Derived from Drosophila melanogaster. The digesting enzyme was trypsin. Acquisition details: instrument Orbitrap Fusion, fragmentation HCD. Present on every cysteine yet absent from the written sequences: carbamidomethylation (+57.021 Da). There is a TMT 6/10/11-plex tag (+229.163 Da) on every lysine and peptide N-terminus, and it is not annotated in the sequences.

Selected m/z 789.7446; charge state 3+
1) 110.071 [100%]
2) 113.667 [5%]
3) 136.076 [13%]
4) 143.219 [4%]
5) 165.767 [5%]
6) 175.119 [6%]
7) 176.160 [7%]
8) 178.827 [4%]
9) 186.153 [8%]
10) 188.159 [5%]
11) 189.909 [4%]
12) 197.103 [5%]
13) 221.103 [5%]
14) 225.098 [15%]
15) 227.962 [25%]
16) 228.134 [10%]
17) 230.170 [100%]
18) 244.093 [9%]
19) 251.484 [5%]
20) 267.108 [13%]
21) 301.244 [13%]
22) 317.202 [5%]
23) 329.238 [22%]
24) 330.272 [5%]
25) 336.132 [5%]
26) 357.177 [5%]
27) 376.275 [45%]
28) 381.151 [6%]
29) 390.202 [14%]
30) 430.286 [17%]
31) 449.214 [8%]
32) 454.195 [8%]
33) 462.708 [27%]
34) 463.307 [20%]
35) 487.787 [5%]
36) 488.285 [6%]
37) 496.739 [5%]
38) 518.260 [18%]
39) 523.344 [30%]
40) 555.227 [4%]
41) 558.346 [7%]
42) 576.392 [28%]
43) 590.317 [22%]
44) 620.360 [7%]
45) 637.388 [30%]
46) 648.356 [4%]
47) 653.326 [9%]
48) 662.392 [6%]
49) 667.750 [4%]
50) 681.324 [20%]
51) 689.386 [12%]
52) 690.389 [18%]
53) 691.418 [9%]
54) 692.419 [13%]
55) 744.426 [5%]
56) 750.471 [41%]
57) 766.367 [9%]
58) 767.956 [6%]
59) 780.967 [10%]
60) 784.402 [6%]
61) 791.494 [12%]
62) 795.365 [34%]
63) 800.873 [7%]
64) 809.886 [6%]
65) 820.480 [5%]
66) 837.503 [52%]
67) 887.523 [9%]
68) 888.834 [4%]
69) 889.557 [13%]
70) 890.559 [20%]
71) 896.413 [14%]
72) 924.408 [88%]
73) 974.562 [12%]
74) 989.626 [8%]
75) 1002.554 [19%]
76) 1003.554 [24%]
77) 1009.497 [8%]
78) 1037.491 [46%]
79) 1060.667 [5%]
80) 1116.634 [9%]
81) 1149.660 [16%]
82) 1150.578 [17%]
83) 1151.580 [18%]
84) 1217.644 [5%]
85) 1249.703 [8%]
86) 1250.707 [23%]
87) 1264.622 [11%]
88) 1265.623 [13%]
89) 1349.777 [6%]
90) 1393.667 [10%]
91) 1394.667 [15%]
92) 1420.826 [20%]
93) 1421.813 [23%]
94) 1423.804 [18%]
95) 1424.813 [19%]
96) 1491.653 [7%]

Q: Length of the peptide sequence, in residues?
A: 15 residues.

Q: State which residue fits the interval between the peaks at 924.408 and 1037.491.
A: The peaks are 113.083 apart, matching leucine or isoleucine (L/I) with residue mass 113.084.

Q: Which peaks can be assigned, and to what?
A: 110.07 = H immonium | 136.08 = Y immonium | 197.10 = internal-HS-CO | 225.10 = internal-HS | 228.13 = internal-LN | 230.17 = tag ion | 244.09 = internal-NE | 267.11 = internal-EH | 357.18 = internal-NEI | 376.28 = y1 | 381.15 = internal-NEH | 390.20 = b1 | 487.79 = y6²⁺ | 488.29 = y6²⁺ iso1 | 518.26 = b2 | 523.34 = y2 | 620.36 = y3-NH3 | 637.39 = y3 | 653.33 = a3 | 681.32 = b3 | 750.47 = y4 | 795.37 = b4 | 800.87 = b11-NH3²⁺ | 820.48 = y5-NH3 | 837.50 = y5 | 896.41 = a5 | 924.41 = b5 | 974.56 = y6 | 1009.50 = a6 | 1037.49 = b6 | 1150.58 = b7 | 1151.58 = b7 iso1 | 1217.64 = y8 | 1264.62 = b8 | 1265.62 = b8 iso1 | 1393.67 = b9 | 1394.67 = b9 iso1

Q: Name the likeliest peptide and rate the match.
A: {"CQYNEILNEHSLNFK": "99%"}

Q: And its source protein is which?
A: Terribly reduced optic lobes, isoform BD (trol, A0ACD4DAU3), residues 4032 to 4046; number of other genes with the same peptide: 1.

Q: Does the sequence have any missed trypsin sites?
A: None present.

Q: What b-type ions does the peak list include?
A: b1, b2, b3, b4, b5, b6, b7, b8 and b9.